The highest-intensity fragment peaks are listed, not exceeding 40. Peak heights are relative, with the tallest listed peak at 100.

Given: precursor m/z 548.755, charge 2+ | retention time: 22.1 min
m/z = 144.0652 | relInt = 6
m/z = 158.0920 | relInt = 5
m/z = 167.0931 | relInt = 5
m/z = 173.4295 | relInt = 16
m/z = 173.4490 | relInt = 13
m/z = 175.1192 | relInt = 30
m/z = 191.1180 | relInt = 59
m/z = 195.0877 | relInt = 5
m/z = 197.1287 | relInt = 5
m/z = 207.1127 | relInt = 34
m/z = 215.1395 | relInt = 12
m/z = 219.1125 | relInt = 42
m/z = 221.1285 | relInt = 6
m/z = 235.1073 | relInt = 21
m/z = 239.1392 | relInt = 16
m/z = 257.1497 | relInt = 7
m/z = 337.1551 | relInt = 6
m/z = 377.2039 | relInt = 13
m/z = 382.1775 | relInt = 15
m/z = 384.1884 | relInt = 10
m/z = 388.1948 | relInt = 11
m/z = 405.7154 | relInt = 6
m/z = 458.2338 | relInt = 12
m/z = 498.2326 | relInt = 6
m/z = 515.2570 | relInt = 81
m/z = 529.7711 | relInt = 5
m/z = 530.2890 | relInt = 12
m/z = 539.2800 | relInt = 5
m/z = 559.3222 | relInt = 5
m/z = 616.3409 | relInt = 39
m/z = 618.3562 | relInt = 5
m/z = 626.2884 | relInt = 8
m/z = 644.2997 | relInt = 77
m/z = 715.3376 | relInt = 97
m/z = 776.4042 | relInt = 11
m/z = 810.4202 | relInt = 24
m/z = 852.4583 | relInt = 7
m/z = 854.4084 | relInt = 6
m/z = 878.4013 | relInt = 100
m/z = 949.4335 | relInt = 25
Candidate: FAYAEGGPER [99%]
Monoisotopic mass: 1095.4985 Da
Source protein: CO-methylating acetyl-CoA synthase (CD630_07280, Q189S5)
Position in protein: 636-645
Precursor neutral mass: 1095.495 Da
Order not fixed by the main ion series: G7-E9
Peak identities:
| m/z | ion |
|---|---|
| 878.4013 | y8 |
| 715.3376 | y7 |
| 515.2570 | y5 |
| 644.2997 | y6 |
| 191.1180 | a2 |
| 219.1125 | b2 |
| 207.1127 | int(AY-28) |
| 175.1192 | y1 |
| 949.4335 | y9 |
| 235.1073 | int(AY) |
| 382.1775 | b3 |
| 458.2338 | y4 |
| 384.1884 | y3-17 |
| 626.2884 | y6-18 |
| 498.2326 | y5-17 |
| 158.0920 | y1-17 |

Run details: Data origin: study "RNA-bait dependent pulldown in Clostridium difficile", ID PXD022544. This one is from Clostridioides difficile 630. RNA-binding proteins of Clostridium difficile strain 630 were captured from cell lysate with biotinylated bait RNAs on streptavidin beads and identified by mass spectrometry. The sample: strain: 630; material: cell lysate; extract: RNA-bait pull-down eluate (streptavidin beads). Peptides were generated by digestion with trypsin. Instrument: Orbitrap Fusion; fragmentation: HCD.